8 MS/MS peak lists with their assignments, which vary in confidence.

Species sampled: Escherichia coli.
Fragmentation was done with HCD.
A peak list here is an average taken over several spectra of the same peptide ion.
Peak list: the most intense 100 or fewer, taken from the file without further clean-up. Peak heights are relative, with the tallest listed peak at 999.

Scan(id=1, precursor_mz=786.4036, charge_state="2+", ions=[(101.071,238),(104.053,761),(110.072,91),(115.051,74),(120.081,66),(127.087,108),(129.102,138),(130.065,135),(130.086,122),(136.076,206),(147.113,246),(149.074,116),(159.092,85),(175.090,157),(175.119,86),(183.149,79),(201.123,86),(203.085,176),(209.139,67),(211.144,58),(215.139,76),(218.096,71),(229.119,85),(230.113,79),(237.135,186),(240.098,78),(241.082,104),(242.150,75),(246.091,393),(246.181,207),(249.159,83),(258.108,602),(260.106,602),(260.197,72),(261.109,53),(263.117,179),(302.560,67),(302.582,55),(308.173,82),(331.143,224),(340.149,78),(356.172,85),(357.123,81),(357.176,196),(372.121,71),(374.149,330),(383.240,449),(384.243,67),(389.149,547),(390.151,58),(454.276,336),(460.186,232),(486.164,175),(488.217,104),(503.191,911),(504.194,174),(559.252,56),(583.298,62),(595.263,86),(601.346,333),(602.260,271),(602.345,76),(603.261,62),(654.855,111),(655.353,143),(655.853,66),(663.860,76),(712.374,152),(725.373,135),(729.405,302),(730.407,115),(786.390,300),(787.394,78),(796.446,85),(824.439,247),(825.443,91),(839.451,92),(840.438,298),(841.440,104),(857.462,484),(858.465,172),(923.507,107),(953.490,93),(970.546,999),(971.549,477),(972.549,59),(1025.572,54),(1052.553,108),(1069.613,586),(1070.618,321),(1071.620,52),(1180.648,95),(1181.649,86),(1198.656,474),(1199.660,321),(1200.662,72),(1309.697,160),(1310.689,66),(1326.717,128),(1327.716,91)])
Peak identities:
y1 +K	147.11
y2 +V	246.18
y3 +H	383.24
y4 +A	454.28
y5 +F	601.35
y6 +Q	729.41
y7 +Q	857.46
y8 +L	970.55
y9 +V	1069.61
y10 +E	1198.66
y11 +Q	1326.72
y11²⁺	663.86
b1 +[+43.0058]-A	115.05
b2 +M	246.09
b3 +Q	374.15
b4 +E	503.19
b5 +V	602.26
y1-H2O	129.10
y1-NH3	130.09
y6-NH3	712.37
y7-NH3	840.44
y10-H2O	1180.65
y11-NH3	1309.70
y11-H2O²⁺	654.86
y11-NH3²⁺	655.35
b3-NH3	357.12
b4-NH3	486.16
a2	218.10
internal-EV-CO	201.12
internal-HV-CO	209.14
internal-EV	229.12
internal-QE-CO	230.11
internal-HV	237.14
internal-QE-H2O	240.10
internal-LQ	242.15
internal-QE	258.11
internal-MQ	260.11
internal-AHV	308.17
internal-FAH	356.17
internal-QEV	357.18
internal-MQE	389.15
internal-MQEV	488.22
Imm-Q	101.07
Imm-M	104.05
Imm-H	110.07
Imm-F	120.08
internal-MQ 13C	261.11
y3 13C	384.24
internal-MQE 13C	390.15
b4 13C	504.19
y5 13C	602.35
b5 13C	603.26
y11-NH3²⁺ 13C	655.85
y6 13C	730.41
y7-NH3 13C	841.44
y7 13C	858.47
y8 13C	971.55
y8 13C2	972.55
y9 13C	1070.62
y9 13C2	1071.62
y10-H2O 13C	1181.65
y10 13C	1199.66
y10 13C2	1200.66
y11-NH3 13C	1310.69
y11 13C	1327.72
Possible peptides:
1. [+43.0058]-AMQEVLQQFAHVK | 99%

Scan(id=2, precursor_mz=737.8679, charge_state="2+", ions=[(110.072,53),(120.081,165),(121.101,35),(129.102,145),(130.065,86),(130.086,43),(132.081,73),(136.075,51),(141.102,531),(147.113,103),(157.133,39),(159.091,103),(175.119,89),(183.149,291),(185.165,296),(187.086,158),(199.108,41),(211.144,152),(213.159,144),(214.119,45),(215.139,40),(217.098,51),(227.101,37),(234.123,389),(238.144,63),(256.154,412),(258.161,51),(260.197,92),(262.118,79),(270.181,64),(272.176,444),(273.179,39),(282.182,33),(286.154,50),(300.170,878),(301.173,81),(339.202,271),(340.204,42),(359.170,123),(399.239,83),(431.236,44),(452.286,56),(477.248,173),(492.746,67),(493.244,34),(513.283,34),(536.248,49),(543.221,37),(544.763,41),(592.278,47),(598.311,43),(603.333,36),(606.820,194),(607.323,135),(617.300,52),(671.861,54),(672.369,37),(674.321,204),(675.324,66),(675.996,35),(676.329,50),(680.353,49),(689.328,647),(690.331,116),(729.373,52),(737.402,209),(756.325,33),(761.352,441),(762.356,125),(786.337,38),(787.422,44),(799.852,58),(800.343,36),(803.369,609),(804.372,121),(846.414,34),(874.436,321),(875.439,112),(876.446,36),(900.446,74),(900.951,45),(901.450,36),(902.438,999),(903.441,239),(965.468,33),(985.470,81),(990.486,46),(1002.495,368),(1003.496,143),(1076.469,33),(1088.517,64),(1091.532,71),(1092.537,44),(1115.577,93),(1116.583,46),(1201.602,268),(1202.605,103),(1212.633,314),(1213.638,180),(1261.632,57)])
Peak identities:
y1 +R	175.12
y3 +QQ	431.24
y5 +GE	617.30
y6 +G	674.32
y7 +S	761.35
y8 +L	874.44
y9 +Q	1002.50
y10 +I	1115.58
y11 +P	1212.63
y11²⁺	606.82
y9-NH3	985.47
y9-H2O²⁺	492.75
y11-NH3²⁺	598.31
internal-PIQ	339.20
internal-PIQL	452.29
Imm-F	120.08
internal-PIQ 13C	340.20
y9-H2O²⁺ 13C	493.24
y11²⁺ 13C	607.32
y6 13C	675.32
y6 13C2	676.33
y7 13C	762.36
y8 13C	875.44
y8 13C2	876.45
y9 13C	1003.50
y10 13C	1116.58
y11 13C	1213.64
Possible peptides:
1. NF[+0.9840]PIQLSGGEQQR | 99%

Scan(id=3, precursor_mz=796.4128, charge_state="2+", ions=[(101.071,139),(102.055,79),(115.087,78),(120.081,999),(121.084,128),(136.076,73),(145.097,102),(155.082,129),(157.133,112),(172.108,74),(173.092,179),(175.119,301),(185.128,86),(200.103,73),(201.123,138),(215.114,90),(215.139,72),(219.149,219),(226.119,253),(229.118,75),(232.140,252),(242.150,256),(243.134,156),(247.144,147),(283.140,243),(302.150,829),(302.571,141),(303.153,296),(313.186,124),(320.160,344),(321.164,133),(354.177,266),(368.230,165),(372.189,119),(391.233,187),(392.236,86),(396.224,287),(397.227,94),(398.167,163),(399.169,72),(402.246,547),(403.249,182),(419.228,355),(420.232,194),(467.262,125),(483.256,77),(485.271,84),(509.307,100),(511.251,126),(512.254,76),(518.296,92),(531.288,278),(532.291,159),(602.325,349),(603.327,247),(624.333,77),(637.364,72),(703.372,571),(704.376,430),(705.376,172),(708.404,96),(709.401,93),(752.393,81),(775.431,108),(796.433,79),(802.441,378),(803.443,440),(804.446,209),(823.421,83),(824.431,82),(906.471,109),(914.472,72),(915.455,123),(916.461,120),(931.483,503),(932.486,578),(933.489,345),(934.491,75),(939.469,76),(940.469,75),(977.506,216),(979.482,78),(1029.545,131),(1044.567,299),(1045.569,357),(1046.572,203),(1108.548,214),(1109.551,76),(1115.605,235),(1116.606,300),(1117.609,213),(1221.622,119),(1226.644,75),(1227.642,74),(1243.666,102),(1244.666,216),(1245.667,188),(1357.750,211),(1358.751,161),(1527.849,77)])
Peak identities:
y1 +R	175.12
y7	775.43
y8 +M	906.47
y9 +A	977.51
y10 +M	1108.55
y11 +L	1221.62
Imm-E	102.06
y10 13C	1109.55
Possible peptides:
1. GLGT[+42.0106]LMAMTLESVAR | 90%

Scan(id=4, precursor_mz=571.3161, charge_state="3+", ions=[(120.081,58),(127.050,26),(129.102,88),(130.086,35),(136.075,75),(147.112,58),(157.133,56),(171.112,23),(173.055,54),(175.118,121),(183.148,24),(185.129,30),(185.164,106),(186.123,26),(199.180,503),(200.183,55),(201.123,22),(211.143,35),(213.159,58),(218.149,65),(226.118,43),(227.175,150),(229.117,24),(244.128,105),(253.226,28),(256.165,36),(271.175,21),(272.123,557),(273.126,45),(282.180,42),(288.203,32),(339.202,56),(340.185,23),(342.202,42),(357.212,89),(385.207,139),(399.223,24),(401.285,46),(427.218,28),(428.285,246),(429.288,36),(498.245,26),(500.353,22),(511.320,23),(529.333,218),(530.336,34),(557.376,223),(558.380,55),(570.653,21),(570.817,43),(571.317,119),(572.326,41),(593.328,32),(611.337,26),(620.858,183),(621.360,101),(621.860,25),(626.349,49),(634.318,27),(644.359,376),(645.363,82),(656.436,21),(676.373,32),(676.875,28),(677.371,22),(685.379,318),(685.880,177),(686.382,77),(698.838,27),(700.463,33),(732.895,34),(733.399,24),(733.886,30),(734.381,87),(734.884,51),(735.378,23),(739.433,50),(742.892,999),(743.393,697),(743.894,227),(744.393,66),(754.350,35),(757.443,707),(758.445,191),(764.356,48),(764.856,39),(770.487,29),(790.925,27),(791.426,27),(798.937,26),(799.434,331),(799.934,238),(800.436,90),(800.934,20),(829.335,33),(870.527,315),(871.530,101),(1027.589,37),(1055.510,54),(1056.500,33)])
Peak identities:
y1 +R	175.12
y2 +L	288.20
y3 +L	401.29
y4 +V	500.35
y5 +G	557.38
y6 +V	656.44
y7 +N	770.49
y10 +AGE	1027.59
b2 +LL	227.18
b3 +D	342.20
y2-NH3	271.18
y14-H2O²⁺	734.38
y15-H2O²⁺	790.93
a2	199.18
precursor³⁺	571.32
internal-VGV	256.17
a2 13C	200.18
y5 13C	558.38
y14-H2O²⁺ 13C	734.88
y14-H2O²⁺ 13C2	735.38
y15-H2O²⁺ 13C	791.43
Possible peptides:
1. LLDEGR[+0.9840]AGENVGVLLR | 98%

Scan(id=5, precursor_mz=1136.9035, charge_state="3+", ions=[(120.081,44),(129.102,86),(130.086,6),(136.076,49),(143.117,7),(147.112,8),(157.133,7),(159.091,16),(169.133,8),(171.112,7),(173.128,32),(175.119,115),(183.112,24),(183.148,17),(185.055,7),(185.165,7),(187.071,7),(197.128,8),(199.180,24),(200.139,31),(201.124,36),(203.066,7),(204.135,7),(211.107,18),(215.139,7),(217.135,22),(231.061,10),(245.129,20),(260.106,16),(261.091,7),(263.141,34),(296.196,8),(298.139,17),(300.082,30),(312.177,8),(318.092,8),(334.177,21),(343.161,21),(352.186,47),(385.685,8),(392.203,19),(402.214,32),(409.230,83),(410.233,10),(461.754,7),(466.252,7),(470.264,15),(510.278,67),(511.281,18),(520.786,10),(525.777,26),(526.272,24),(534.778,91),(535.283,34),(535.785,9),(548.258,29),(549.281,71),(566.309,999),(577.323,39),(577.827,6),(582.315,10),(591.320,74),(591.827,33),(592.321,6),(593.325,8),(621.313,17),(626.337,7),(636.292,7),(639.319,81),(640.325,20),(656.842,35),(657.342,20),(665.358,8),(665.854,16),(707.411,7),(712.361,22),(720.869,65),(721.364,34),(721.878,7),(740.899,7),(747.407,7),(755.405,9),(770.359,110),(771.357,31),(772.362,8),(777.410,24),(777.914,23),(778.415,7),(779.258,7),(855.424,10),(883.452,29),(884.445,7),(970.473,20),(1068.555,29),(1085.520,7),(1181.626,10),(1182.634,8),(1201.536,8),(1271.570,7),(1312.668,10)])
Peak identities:
y1 +R	175.12
y2 +H	312.18
y3 +P	409.23
y4 +T	510.28
y5 +E	639.32
b10	1068.56
b10²⁺	534.78
b11 +I	1181.63
b11²⁺	591.32
b12 +M	1312.67
b12²⁺	656.84
b13²⁺ +Q	720.87
b14²⁺ +L	777.41
y3-NH3	392.20
y5-H2O	621.31
b10-H2O²⁺	525.78
b11-H2O²⁺	582.32
b13-NH3²⁺	712.36
internal-DDS-H2O	300.08
internal-DDS	318.09
internal-NLD	343.16
y3 13C	410.23
y4 13C	511.28
b10-H2O²⁺ 13C	526.27
b10²⁺ 13C	535.28
b10²⁺ 13C2	535.79
b11²⁺ 13C	591.83
b11²⁺ 13C2	592.32
y5 13C	640.33
b12²⁺ 13C	657.34
b13²⁺ 13C	721.36
b14²⁺ 13C	777.91
b14²⁺ 13C2	778.42
b11 13C	1182.63
Possible peptides:
1. KSLIAGHMTEIMQLLNLDLADDSLM[+15.9949]ETPHR | 45%
2. KSLIAGHMTEIM[+15.9949]QLLNLDLADDSLMETPHR | 45%

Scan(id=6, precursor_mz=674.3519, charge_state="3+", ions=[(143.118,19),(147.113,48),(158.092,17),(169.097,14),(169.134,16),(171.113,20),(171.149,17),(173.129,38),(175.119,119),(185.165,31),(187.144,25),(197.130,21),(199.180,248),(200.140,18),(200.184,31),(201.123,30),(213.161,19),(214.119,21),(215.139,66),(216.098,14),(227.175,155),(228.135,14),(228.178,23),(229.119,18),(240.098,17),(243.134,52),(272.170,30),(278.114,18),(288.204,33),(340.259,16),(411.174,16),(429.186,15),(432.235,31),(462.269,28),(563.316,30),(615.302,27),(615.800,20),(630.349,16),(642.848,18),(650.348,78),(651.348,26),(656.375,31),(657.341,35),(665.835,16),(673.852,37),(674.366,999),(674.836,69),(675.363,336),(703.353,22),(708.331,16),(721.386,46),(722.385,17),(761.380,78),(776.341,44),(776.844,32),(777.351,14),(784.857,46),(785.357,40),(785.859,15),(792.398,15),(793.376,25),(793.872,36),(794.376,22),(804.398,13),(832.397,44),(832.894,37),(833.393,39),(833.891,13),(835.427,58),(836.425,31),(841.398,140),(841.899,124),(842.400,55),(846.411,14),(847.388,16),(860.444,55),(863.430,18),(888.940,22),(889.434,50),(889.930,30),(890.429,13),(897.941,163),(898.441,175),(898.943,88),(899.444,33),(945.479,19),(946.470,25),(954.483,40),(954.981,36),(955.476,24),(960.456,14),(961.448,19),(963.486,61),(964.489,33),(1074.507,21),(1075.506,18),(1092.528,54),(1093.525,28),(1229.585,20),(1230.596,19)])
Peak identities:
y1 +R	175.12
y4 +STV	462.27
y5 +T	563.32
y6 +S	650.35
y7 +A	721.39
y8 +N	835.43
y9 +Q	963.49
y10 +E	1092.53
y11 +H	1229.59
y11²⁺	615.30
y13²⁺ +AD	708.33
y14²⁺ +H[+15.9949]	784.86
y15²⁺ +L	841.40
y16²⁺ +I	897.94
y17²⁺ +L	954.48
b2 +IL	227.18
b3 +I	340.26
y1-NH3	158.09
y9-H2O	945.48
y14-NH3²⁺	776.34
y15-H2O²⁺	832.40
y16-H2O²⁺	888.94
y16-NH3²⁺	889.43
a2	199.18
internal-TV-CO	173.13
internal-TV	201.12
a2 13C	200.18
b2 13C	228.18
y11²⁺ 13C	615.80
y6 13C	651.35
y7 13C	722.39
y14-NH3²⁺ 13C	776.84
y14-NH3²⁺ 13C2	777.35
y14²⁺ 13C	785.36
y14²⁺ 13C2	785.86
y15-H2O²⁺ 13C	832.89
y15-H2O²⁺ 13C2	833.39
y15-H2O²⁺ 13C3	833.89
y8 13C	836.43
y15²⁺ 13C	841.90
y15²⁺ 13C2	842.40
y16-NH3²⁺ 13C	889.93
y16-NH3²⁺ 13C2	890.43
y16²⁺ 13C	898.44
y16²⁺ 13C2	898.94
y16²⁺ 13C3	899.44
y17²⁺ 13C	954.98
y17²⁺ 13C2	955.48
y9 13C	964.49
y10 13C	1093.53
y11 13C	1230.60
Possible peptides:
1. ILILH[+15.9949]ADHEQNASTSTVR | 98%

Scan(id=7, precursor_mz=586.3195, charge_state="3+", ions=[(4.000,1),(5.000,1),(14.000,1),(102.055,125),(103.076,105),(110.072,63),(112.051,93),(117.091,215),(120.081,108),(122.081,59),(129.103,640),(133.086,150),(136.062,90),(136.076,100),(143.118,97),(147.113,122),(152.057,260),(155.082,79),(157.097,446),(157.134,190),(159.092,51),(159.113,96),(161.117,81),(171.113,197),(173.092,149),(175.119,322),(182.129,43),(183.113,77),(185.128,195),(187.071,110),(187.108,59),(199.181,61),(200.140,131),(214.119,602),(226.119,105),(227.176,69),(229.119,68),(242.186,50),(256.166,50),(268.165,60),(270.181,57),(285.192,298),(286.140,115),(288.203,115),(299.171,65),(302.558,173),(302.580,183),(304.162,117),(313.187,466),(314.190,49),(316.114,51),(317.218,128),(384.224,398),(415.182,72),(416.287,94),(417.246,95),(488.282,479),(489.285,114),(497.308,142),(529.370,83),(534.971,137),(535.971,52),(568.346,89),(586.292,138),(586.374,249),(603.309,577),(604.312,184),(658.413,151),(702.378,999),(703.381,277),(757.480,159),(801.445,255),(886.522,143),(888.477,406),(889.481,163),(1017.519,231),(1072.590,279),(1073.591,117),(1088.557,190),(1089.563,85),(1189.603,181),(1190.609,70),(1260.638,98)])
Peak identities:
y1 +R	175.12
y2 +E	304.16
y3 +I	417.25
y4 +A	488.28
y5 +D	603.31
y6 +V	702.38
y7 +V	801.45
y8 +S	888.48
y9 +E	1017.52
y10 +A	1088.56
y11 +T	1189.60
y12 +A	1260.64
b1 +[+43.0058]-L	157.10
b2 +G	214.12
b3 +V	313.19
b4 +A	384.22
b5 +L	497.31
b6 +A	568.35
a1	129.10
a3	285.19
internal-VA-CO	143.12
internal-AT-H2O	155.08
internal-AL-CO	157.13
internal-SV-CO	159.11
internal-VA	171.11
internal-AT	173.09
internal-AL	185.13
internal-DA	187.07
internal-SV	187.11
internal-ALA	256.17
internal-VDA	286.14
Imm-E	102.06
b3 13C	314.19
y4 13C	489.29
y5 13C	604.31
y6 13C	703.38
y8 13C	889.48
y10 13C	1089.56
y11 13C	1190.61
Possible peptides:
1. [+43.0058]-LGVALATAESVVDAIER | 99%

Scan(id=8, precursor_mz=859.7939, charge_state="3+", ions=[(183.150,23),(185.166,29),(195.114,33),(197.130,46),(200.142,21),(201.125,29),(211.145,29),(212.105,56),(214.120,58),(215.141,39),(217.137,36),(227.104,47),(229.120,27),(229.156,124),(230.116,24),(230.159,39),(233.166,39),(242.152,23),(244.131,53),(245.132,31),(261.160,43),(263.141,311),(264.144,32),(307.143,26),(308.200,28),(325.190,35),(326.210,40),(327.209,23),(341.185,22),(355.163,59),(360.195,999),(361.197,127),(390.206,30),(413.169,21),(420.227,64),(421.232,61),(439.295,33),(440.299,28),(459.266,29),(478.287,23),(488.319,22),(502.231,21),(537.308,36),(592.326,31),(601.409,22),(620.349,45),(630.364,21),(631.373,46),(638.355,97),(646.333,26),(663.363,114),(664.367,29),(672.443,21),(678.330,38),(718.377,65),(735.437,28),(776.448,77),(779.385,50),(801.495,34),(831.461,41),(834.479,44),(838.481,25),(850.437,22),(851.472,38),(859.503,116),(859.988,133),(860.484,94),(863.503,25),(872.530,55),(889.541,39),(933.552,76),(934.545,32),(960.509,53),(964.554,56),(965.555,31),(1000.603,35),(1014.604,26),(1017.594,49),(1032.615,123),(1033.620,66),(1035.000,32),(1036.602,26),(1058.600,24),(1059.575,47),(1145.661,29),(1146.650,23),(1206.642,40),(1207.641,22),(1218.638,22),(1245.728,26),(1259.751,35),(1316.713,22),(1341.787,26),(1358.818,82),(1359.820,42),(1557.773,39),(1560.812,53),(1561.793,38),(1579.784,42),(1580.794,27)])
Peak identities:
y2 +NK	261.16
y7	718.38
y8 +I	831.46
y9 +E	960.51
y10 +V	1059.58
y11 +F	1206.64
y14 +PEQ	1560.81
b4	478.29
b5 +N	592.33
b6 +A	663.36
b7 +I	776.45
b8 +L	889.54
b9 +Q	1017.59
y2-NH3	244.13
y12-H2O	1316.71
b6-NH3	646.33
b8-NH3	872.53
b6 13C	664.37
y11 13C	1207.64
y14 13C	1561.79
Possible peptides:
1. [+43.0058]-HALLNAILQPEQFVEIGESLANK | 99%